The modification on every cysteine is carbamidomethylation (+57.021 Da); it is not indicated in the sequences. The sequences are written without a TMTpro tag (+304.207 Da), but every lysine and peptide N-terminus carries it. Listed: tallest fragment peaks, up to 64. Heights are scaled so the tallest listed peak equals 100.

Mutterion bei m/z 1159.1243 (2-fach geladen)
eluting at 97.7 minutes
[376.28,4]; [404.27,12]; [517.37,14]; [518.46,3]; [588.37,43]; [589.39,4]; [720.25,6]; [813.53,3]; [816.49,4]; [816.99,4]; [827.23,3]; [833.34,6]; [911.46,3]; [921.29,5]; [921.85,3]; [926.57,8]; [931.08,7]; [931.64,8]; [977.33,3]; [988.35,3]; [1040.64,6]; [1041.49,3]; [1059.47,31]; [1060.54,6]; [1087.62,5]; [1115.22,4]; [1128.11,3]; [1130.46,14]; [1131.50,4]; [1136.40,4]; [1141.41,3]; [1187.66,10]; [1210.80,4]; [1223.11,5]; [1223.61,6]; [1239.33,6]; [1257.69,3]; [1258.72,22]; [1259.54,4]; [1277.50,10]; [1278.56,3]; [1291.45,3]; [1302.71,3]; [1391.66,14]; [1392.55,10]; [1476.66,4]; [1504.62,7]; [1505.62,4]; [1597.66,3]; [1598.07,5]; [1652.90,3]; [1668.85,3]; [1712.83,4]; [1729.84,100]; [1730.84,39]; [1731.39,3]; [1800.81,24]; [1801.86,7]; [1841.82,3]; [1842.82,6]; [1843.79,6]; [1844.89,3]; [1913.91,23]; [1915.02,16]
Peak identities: 720.25 = y6, 833.34 = y7, 1059.47 = y9, 1130.46 = y10, 1277.50 = y11, 1391.66 = y12, 1504.62 = y13, 816.99 = y14++, 1729.84 = y15, 1800.81 = y16, 1913.91 = y17, 404.27 = b1, 517.37 = b2, 588.37 = b3, 813.53 = b5, 926.57 = b6, 1040.64 = b7, 1187.66 = b8, 1258.72 = b9, 1668.85 = b13, 1712.83 = y15-NH3, 376.28 = a1, 518.46 = b2 isotope, 589.39 = b3 isotope, 1060.54 = y9 isotope, 1131.50 = y10 isotope, 1278.56 = y11 isotope, 1392.55 = y12 isotope, 1505.62 = y13 isotope, 1730.84 = y15 isotope, 1801.86 = y16 isotope, 1915.02 = y17 isotope
ID: VLAPQINFAPEIASEEER (prob. 99%)
PTMs: only the fixed ones | Chemical formula: C97[13C]7H166N24[15N]2O33 | Calculated mass: 2316.2286 Da | Precursor mass error: +2.3 ppm | Intensity explained: 78% | Backbone bonds with an ion: 12 of 17 | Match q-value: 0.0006 | Observed mass: 2316.234 Da

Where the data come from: The sample derives from Macaca mulatta. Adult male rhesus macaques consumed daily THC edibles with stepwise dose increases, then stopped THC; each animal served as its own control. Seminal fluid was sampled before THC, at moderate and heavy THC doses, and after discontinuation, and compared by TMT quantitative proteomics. Conditions of this sample: run type: fraction series; material: seminal fluid; mixed conditions: pre-THC, moderate THC, heavy THC and post-discontinuation samples plus pooled reference. The sample was digested using trypsin. Spectra were acquired on Orbitrap Fusion. Fragment tolerance: 0.5 m/z.